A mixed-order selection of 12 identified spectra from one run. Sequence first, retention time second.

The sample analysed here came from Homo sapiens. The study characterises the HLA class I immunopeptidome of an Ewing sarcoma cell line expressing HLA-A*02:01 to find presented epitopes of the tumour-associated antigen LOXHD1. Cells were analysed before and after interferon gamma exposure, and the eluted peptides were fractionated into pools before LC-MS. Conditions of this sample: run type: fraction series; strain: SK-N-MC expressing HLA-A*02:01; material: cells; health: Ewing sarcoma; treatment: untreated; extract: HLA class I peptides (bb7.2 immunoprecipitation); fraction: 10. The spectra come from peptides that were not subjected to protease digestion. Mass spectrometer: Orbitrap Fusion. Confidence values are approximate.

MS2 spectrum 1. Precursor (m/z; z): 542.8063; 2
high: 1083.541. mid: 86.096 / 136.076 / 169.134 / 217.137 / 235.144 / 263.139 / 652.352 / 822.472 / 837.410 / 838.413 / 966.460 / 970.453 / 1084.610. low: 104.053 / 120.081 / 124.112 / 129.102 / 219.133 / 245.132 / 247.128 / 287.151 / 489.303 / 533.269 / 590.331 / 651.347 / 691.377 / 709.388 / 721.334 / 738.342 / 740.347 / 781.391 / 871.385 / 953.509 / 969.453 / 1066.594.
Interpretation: YVLGYKQTL
How sure: near certain, 99%
Lower-ranked matches: nothing close
Fragment ions:
86.10 imm(L/I)
136.08 imm(Y)
235.14 a2
263.14 b2
489.30 y4
691.38 y6-H2O
709.39 y6
822.47 y7
953.51 b8
1084.61 precursor
RT: 57.1 min

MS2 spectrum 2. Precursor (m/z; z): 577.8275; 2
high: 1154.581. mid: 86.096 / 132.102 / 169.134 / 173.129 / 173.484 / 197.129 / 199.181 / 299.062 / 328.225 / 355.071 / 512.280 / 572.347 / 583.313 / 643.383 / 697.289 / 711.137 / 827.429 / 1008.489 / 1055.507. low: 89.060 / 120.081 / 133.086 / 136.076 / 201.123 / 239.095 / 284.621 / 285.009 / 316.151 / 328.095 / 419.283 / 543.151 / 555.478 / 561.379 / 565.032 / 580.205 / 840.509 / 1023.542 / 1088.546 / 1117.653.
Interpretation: SLDPVAPFPVL
How sure: near certain, 99%
Lower-ranked matches: nothing close
Fragment ions:
86.10 imm(L/I)
120.08 imm(F)
132.10 y1
173.13 a2
201.12 b2
316.15 b3
328.23 y3
512.28 b5
572.35 y5
583.31 b6
643.38 y6
827.43 b8
1023.54 b10
RT: 110.0 min

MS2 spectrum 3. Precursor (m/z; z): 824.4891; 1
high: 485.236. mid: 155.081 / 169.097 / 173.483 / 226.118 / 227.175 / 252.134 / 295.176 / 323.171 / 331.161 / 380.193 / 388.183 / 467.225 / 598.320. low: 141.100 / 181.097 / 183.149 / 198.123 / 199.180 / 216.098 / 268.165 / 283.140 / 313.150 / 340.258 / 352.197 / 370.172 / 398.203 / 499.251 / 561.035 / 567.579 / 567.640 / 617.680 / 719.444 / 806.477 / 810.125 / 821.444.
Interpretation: LLLPGPAGS
How sure: near certain, 99%
Lower-ranked matches: nothing close
Fragment ions:
155.08 int. PG
169.10 int. PA
199.18 a2
216.10 y3-H2O
226.12 int. GPA
227.18 b2
252.13 int. PGP
268.17 int. LPG
283.14 int. GPAG
313.15 y4-H2O
323.17 int. PGPA
331.16 y4
340.26 b3
370.17 y5-H2O
380.19 int. PGPAG
388.18 y5
467.23 y6-H2O
485.24 y6
598.32 y7
719.44 b8
806.48 precursor-H2O
RT: 73.3 min

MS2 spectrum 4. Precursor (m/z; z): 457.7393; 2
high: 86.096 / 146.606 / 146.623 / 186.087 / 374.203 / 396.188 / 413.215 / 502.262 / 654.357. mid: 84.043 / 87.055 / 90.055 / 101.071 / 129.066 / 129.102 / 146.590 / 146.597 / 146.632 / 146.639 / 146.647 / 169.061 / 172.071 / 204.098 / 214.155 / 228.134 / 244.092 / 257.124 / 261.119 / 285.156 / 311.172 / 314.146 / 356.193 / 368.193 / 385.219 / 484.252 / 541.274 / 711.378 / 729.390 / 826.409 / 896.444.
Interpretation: GQAGVQIGNA
How sure: near certain, 99%
Lower-ranked matches: nothing close
Fragment ions:
86.10 imm(L/I)
87.06 imm(N)
90.06 y1
101.07 imm(Q)
129.07 int. AG
169.06 b2-NH3
172.07 int. GN
186.09 b2
204.10 y2
228.13 int. VQ
244.09 y3-NH3
257.12 b3
261.12 y3
285.16 int. GVQ
314.15 b4
356.19 y4-H2O
374.20 y4
385.22 a5
396.19 b5-NH3
413.22 b5
502.26 y5
541.27 b6
654.36 b7
711.38 b8
729.39 y8
RT: 39.9 min

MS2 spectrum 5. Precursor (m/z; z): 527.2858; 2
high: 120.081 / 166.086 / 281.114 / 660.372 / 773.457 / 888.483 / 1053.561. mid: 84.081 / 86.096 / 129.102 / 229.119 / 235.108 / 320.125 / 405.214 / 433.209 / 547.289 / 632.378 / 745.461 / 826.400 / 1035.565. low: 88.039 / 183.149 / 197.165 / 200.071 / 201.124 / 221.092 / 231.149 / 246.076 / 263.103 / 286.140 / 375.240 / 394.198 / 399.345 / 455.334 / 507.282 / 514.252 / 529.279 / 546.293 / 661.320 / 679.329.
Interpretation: KVFGDILDF
How sure: near certain, 99%
Lower-ranked matches: nothing close
Fragment ions:
84.08 imm(K-NH3)
86.10 imm(L/I)
88.04 imm(D)
120.08 imm(F)
166.09 y1
201.12 int. DI-CO
229.12 int. DI
263.10 y2-H2O
281.11 y2
286.14 int. GDI
320.13 int. FGD
375.24 b3
394.20 y3
433.21 int. FGDI
507.28 y4
529.28 b5-H2O
547.29 b5
632.38 a6
660.37 b6
661.32 y6-H2O
679.33 y6
745.46 a7
773.46 b7
826.40 y7
888.48 b8
1053.56 precursor
RT: 94.6 min

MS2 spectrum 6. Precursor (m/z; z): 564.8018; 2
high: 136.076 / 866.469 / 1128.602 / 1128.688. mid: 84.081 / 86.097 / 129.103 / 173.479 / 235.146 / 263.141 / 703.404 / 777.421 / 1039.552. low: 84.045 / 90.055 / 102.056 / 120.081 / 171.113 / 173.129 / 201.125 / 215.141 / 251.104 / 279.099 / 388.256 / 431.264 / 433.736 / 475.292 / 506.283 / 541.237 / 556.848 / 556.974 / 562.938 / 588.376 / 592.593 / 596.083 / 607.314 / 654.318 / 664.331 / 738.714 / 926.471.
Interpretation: YVYDLSKGLA
How sure: near certain, 99%
Lower-ranked matches: nothing close
Fragment ions:
84.08 imm(K-NH3)
86.10 imm(L/I)
90.06 y1
136.08 imm(Y)
171.11 int. GL
173.13 int. LS-CO
201.13 int. LS
235.15 a2
251.10 int. YD-CO
263.14 b2
279.10 int. YD
388.26 y4
433.74 y8^2+
475.29 y5
541.24 b4
588.38 y6
654.32 b5
703.40 y7
866.47 y8
926.47 b8
1039.55 b9
1128.60 precursor
RT: 65.6 min

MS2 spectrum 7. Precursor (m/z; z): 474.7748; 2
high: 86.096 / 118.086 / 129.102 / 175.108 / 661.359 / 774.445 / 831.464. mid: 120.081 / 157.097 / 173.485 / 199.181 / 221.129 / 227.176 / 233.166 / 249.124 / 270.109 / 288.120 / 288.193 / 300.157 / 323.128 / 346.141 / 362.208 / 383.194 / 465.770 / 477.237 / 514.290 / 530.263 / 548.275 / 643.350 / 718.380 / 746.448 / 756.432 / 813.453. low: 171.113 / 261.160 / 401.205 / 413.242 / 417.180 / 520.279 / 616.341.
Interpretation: ILADTFIGV
How sure: near certain, 99%
Lower-ranked matches: nothing close
Fragment ions:
86.10 imm(L/I)
118.09 y1
120.08 imm(F)
157.10 y2-H2O
171.11 int. IG
175.11 y2
199.18 a2
221.13 int. TF-CO
227.18 b2
233.17 int. FI-CO
249.12 int. TF
261.16 int. FI
270.11 int. ADT-H2O
288.12 int. ADT
288.19 y3
300.16 int. LAD
362.21 int. TFI
401.21 int. LADT
413.24 b4
465.77 precursor-H2O^2+
477.24 int. DTFI
514.29 b5
643.35 b6-H2O
661.36 b6
746.45 a7
756.43 b7-H2O
774.45 b7
813.45 b8-H2O
831.46 b8
RT: 96.5 min

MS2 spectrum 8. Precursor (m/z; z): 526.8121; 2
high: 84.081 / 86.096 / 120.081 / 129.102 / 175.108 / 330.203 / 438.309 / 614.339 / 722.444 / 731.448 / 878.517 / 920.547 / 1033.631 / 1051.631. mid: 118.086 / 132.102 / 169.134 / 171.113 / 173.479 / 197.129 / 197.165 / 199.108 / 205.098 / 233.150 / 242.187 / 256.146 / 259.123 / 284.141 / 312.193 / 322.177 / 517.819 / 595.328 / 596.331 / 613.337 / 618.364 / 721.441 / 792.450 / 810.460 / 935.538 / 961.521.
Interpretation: KLFTQIFGV
How sure: near certain, 99%
Lower-ranked matches: nothing close
Fragment ions:
84.08 imm(K-NH3)
86.10 imm(L/I)
118.09 y1
120.08 imm(F)
175.11 y2
242.19 b2
322.18 y3
618.36 b5
731.45 b6
878.52 b7
935.54 b8
Probable co-eluting peptide: KLPVPWPTL/2 at m/z 525.82, with y1 132.10, y2 233.15, y3 330.20, b4 438.31, y5 613.34, b6 721.44
RT: 90.2 min

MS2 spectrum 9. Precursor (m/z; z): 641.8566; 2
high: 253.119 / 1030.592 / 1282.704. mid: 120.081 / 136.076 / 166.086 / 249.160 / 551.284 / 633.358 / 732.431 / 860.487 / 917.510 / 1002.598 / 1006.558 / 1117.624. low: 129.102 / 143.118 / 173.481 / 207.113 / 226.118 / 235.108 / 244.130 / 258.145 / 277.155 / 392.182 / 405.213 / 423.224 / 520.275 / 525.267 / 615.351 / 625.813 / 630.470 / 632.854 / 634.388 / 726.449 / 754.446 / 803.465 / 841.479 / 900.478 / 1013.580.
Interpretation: YIDKLVQGISF
How sure: near certain, 99%
Lower-ranked matches: nothing close
Fragment ions:
120.08 imm(F)
136.08 imm(Y)
166.09 y1
235.11 y2-H2O
244.13 int. DK
249.16 a2
253.12 y2
258.15 int. GIS
277.16 b2
392.18 b3
405.21 y4-H2O
423.22 y4
520.28 b4
551.28 y5
615.35 b5-H2O
632.85 precursor-H2O^2+
633.36 b5
732.43 b6
860.49 b7
900.48 b8-NH3
917.51 b8
1002.60 a9
1006.56 y9
1030.59 b9
1117.62 b10
1282.70 precursor
RT: 83.5 min

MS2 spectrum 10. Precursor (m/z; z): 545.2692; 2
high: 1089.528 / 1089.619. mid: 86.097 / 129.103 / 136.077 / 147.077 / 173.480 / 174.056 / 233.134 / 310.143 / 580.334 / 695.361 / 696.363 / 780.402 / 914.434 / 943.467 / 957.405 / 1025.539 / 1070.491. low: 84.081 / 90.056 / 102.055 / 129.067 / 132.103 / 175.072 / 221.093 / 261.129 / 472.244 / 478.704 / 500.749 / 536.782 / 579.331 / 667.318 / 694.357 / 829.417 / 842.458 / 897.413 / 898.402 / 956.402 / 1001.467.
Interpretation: M[Oxidation]LDKYIYGA
How sure: near certain, 99%
Lower-ranked matches: nothing close
Fragment ions:
84.08 imm(K-NH3)
86.10 imm(L/I)
90.06 y1
129.07 y2-H2O
136.08 imm(Y)
147.08 y2
233.13 a2
261.13 b2
310.14 y3
500.75 b8^2+
667.32 b5
780.40 b6
829.42 y7
943.47 b7
RT: 54.0 min

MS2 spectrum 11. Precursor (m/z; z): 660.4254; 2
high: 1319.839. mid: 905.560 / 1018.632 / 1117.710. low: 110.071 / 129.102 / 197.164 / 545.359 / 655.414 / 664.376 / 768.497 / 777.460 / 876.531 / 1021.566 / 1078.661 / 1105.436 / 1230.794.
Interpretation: KILGGSVLHLVLA
How sure: near certain, 99%
Lower-ranked matches: nothing close
Fragment ions:
110.07 imm(H)
655.41 b7
768.50 b8
905.56 b9
1018.63 b10
1078.66 y11
1117.71 b11
1230.79 b12
1319.84 precursor
RT: 86.9 min

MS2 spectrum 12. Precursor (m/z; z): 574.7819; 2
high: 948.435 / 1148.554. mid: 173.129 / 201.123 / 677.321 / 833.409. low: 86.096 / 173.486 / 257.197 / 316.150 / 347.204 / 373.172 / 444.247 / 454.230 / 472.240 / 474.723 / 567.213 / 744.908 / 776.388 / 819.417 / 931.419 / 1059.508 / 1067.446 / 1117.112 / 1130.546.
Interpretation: SLDGVTNDRTA
How sure: near certain, 99%
Lower-ranked matches: nothing close
Fragment ions:
86.10 imm(L/I)
173.13 a2
201.12 b2
316.15 b3
347.20 y3
373.17 b4
444.25 a5
454.23 b5-H2O
472.24 b5
474.72 y9^2+
677.32 y6
776.39 y7
833.41 y8
931.42 y9-NH3
948.44 y9
1059.51 b10
1148.55 precursor
RT: 30.8 min